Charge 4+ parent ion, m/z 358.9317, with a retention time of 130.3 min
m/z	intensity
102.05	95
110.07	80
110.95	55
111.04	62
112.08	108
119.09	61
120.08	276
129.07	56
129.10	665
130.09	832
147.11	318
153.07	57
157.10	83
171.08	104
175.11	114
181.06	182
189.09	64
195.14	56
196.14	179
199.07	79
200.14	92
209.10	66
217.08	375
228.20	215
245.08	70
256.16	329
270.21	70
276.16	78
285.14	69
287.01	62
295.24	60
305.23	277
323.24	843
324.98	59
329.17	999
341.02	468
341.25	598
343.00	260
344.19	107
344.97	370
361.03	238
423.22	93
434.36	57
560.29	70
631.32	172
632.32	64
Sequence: TTDENLKAHFEK
Confidence in the match: probable
Other candidates: n/a
PTMs: none; Chemical formula: C62H97N17O22; Calculated monoisotopic mass: 1431.6994 Da; Precursor error: -1.2 ppm; Bonds covered: 5 of 11; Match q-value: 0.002; Precursor neutral mass: 1431.698 Da
Peaks accounted for: 130.09 is y1-17 | 129.10 is y1-18 | 147.11 is y1 | 120.08 is immonium F | 631.32 is y5 | 175.11 is a2 | 102.05 is immonium E | 423.22 is y3 | 110.07 is immonium H | 276.16 is y2 | 560.29 is y4

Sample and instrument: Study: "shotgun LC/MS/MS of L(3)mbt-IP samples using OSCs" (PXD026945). The sample under study is from Drosophila melanogaster. Conditions of this sample: strain: ovarian somatic cells (OSC); material: nuclear extract; medium: Shields and Sang M3 insect medium with fly extract and FBS; extract: anti-L(3)mbt immunoprecipitate. The sample was digested using trypsin. These are HCD spectra acquired on Q Exactive Plus.